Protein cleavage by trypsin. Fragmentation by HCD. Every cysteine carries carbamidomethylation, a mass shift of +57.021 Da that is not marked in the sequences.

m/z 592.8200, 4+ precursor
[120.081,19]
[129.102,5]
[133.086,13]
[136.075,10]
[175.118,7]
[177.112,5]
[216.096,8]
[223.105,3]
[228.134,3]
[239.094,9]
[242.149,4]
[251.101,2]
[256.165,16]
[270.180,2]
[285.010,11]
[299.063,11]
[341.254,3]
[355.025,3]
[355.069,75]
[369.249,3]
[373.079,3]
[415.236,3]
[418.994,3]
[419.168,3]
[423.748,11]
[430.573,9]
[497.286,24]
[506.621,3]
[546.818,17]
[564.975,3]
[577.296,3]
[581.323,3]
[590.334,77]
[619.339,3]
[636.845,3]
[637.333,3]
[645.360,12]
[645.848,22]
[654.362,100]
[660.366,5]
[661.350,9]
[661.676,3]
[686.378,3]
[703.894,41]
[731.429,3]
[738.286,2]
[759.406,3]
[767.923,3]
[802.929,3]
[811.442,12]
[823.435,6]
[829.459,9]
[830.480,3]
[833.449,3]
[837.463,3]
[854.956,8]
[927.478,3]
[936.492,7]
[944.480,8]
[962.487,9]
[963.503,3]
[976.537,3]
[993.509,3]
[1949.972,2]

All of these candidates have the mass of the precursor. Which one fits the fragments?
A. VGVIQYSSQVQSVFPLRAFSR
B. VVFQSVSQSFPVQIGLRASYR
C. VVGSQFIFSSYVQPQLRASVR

Answer: A (VGVIQYSSQVQSVFPLRAFSR). Matching b and y ions: 15 for A, 6 for B and 2 for C.

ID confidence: strong
Peaks accounted for: 654.362: y(11)++ | 590.334: y(10)++ | 703.894: y(12)++ | 497.286: y(8)++ | 645.848: y(11)-NH3++ | 120.081: immonium F | 546.818: y(9)++ | 256.165: b(3) | 645.360: y(11)-H2O++ | 811.442: y(14)++ | 423.748: y(7)++ | 136.075: immonium Y | 962.487: b(9) | 829.459: y(7)-NH3 | 854.956: y(15)++ | 944.480: b(9)-H2O | 216.096: int(SQ) | 175.118: y(1) | 936.492: y(16)++ | 660.366: b(6) | 129.102: a(2) | 242.149: int(IQ) | 341.254: a(4) | 731.429: y(6)-H2O | 976.537: y(8)-NH3 | 759.406: y(13)-NH3++ | 415.236: y(7)-NH3++ | 767.923: y(13)++ | 223.105: int(YS-CO) | 369.249: b(4) | 228.134: int(QV) | 581.323: y(10)-H2O++ | 927.478: y(16)-H2O++ | 802.929: y(14)-NH3++ | 251.101: int(YS) | 270.180: int(GVI)